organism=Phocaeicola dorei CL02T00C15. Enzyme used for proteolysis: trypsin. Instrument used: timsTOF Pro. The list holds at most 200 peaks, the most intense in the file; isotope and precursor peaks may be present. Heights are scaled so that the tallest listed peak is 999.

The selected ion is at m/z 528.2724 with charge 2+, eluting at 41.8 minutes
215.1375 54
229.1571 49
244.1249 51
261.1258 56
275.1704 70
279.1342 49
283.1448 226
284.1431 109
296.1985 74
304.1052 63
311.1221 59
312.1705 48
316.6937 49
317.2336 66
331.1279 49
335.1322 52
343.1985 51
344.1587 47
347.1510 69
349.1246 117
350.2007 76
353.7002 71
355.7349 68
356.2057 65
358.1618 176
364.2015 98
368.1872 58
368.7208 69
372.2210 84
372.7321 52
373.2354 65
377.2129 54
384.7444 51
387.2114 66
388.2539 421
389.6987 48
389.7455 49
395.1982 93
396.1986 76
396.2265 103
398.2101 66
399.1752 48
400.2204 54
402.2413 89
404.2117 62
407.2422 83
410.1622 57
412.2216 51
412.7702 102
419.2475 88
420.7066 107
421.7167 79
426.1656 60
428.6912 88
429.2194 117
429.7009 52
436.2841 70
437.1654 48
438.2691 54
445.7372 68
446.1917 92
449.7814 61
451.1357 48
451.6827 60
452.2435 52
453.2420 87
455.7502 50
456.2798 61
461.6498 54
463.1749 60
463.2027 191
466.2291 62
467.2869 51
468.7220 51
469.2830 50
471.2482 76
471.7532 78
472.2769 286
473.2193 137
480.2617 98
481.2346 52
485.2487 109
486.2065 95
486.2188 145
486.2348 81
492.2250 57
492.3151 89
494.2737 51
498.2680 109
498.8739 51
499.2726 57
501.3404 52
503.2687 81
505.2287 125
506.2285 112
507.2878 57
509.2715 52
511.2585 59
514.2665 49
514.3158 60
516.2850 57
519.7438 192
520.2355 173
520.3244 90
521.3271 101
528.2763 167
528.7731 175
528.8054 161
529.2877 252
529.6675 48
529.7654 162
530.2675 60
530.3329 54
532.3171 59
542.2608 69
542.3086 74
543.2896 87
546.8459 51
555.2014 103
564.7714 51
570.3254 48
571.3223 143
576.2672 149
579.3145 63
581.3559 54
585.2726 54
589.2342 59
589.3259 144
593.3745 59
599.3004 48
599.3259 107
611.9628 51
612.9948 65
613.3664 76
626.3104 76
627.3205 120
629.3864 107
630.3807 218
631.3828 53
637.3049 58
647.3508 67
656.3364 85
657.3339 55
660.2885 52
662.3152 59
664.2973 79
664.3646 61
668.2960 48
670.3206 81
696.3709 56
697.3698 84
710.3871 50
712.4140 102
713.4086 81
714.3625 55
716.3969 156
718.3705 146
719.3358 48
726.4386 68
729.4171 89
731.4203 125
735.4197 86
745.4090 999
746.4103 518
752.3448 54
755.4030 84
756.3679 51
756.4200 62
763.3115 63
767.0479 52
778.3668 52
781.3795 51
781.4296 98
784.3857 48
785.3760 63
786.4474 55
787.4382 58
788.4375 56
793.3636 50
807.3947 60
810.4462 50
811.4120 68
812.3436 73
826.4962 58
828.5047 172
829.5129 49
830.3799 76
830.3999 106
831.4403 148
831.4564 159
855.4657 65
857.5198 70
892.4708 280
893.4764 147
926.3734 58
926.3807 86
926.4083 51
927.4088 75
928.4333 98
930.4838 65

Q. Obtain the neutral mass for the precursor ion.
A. Take the m/z, subtract 1.00728, multiply what remains by 2, and you get 1054.530 Da.

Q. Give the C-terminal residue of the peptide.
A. Lysine (K).

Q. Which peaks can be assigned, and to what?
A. 275.17 y3; 283.14 a2; 358.16 int. DEI; 364.20 y7-H2O 2+; 388.25 y4; 426.17 b3; 501.34 y5; 505.23 int. FDEI; 555.20 b4; 630.38 y6; 631.38 y6 iso1; 668.30 b5; 745.41 y7; 746.41 y7 iso1; 781.38 b6; 892.47 y8; 893.48 y8 iso1

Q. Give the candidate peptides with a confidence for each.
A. YFDEILAGK
Confidence: confident
Lower-ranked matches: nothing close

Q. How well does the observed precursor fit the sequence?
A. The error is -3.1 ppm, given a calculated m/z of 528.2740.

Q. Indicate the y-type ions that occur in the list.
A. y3, y4, y5, y6, y7 and y8.